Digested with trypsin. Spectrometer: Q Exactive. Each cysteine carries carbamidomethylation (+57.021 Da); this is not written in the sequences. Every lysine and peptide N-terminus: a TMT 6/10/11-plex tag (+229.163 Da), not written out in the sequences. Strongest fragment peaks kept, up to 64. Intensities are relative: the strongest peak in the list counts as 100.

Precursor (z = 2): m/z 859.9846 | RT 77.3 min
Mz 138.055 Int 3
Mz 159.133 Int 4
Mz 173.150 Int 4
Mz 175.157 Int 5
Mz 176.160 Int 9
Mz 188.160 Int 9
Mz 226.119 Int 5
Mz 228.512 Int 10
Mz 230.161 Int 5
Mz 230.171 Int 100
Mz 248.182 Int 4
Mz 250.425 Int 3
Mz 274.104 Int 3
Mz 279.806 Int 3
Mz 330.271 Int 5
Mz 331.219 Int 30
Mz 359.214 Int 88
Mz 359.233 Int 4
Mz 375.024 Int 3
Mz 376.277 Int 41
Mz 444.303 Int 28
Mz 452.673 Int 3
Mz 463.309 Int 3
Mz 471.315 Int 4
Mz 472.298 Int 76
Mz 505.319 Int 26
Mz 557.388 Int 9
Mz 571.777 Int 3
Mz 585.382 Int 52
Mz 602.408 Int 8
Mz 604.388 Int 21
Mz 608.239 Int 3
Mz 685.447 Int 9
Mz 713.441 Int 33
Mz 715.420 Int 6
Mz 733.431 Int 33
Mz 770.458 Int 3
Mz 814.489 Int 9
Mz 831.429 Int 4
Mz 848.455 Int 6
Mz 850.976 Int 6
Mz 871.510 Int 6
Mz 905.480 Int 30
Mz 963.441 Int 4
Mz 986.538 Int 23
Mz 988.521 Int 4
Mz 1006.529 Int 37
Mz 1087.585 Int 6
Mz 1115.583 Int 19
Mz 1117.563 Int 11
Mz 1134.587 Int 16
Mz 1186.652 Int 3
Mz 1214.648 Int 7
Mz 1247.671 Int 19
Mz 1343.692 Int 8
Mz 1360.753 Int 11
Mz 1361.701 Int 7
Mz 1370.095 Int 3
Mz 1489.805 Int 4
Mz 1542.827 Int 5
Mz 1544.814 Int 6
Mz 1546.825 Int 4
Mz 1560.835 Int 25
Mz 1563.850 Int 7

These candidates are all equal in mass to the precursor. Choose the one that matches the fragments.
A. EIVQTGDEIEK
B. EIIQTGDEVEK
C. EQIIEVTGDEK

B. The b and y ion matches total 8 for A, 20 for B and 8 for C.

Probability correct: 99%
Interpreted peaks: y1 = 376.28; y2 = 505.32; y3 = 604.39; y4 = 733.43; y5 = 848.46; y6 = 905.48; y7 = 1006.53; y8 = 1134.59; y9 = 1247.67; y10 = 1360.75; b1 = 359.21; b2 = 472.30; b3 = 585.38; b4 = 713.44; b5 = 814.49; b6 = 871.51; b7 = 986.54; b8 = 1115.58; b9 = 1214.65; b10 = 1343.69; y4-18 = 715.42; y5-17 = 831.43; y7-18 = 988.52; y8-17 = 1117.56; a1 = 331.22; a2 = 444.30; a3 = 557.39; a4 = 685.45; a8 = 1087.59; a9 = 1186.65; parent-18^2 = 850.98; internal TGD = 274.10; cleaved tag = 230.17